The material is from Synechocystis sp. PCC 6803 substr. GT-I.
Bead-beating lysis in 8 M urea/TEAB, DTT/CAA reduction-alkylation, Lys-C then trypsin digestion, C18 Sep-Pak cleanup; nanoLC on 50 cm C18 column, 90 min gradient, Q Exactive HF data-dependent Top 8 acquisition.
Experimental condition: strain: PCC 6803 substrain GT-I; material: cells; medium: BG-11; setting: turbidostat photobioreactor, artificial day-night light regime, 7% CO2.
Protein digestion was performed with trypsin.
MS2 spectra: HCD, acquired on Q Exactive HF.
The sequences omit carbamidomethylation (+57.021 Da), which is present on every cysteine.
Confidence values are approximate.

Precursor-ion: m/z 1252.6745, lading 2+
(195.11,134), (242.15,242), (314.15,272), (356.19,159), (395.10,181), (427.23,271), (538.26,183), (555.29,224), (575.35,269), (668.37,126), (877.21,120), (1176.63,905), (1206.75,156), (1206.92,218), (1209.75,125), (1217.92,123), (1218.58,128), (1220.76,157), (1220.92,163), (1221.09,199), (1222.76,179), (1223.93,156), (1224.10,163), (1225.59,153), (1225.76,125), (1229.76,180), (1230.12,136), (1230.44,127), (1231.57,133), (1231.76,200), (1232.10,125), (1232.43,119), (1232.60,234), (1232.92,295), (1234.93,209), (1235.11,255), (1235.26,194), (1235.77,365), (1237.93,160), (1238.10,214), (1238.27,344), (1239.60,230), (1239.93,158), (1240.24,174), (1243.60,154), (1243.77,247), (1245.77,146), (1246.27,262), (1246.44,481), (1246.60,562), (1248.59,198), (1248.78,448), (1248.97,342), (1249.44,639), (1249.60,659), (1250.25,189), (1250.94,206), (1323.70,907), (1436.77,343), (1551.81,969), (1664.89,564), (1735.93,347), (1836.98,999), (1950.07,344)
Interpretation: LQNAQITAIDIFPEFLDVLSTR
Confidence in the match: 99%
Other candidates: none close
Modifications: none
Calculated mass: 2503.3322 Da
Protein match: Slr1117 protein (slr1117, P72630)
Taxon: Synechocystis sp.
Neutral mass: 2503.334 Da
Residues the ladder does not order: L1-Q2, P13-D17, V18-R22
Annotation: 575.35 y5; 1176.63 y10; 1323.70 y11; 1436.77 y12; 1551.81 y13; 1664.89 y14; 1735.93 y15; 1836.98 y16; 1950.07 y17; 242.15 b2; 356.19 b3; 427.23 b4; 555.29 b5; 668.37 b6; 538.26 b5-NH3; 314.15 internal QNA